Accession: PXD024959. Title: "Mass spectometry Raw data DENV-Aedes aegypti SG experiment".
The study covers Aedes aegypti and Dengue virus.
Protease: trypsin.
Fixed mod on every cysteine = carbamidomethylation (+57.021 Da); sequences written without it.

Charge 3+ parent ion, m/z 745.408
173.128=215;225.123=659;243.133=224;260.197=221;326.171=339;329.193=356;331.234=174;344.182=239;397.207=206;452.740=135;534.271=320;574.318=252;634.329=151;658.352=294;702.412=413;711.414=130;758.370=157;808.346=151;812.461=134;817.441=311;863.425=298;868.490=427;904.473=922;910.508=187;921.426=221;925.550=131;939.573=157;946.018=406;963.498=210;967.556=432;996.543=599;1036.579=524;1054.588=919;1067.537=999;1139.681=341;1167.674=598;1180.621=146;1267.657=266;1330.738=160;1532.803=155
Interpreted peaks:
b2-H2O	225.123
b2	243.133
y2	260.197
b3-H2O	326.171
y3	331.234
b3	344.182
b4-H2O	397.207
y8^2+	452.740
y9^2+	534.271
y5	574.318
y11^2+	634.329
b6	658.352
y6	702.412
y7	817.441
b8	868.490
y8	904.473
y17^2+	946.018
b9	967.556
y18^2+	996.543
b10-H2O	1036.579
b10	1054.588
y9	1067.537
a11	1139.681
b11	1167.674
y10	1180.621
y11	1267.657
b12	1330.738
b14	1532.803
Suggested sequence: (ac)-SLTASRPLVSIYSDKNEALK
How sure: 99%
Alternative assignments: none
PTMs: acetylation on the N-terminus | Theoretical neutral mass: 2233.1954 Da | Share of listed intensity explained: 82% | Bonds covered: 13 of 19 | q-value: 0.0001 | Protein's organism: Aedes aegypti | Order not fixed by the main ion series: S1-L2, A4-R6, P7-L8, N16-E17, L19-K20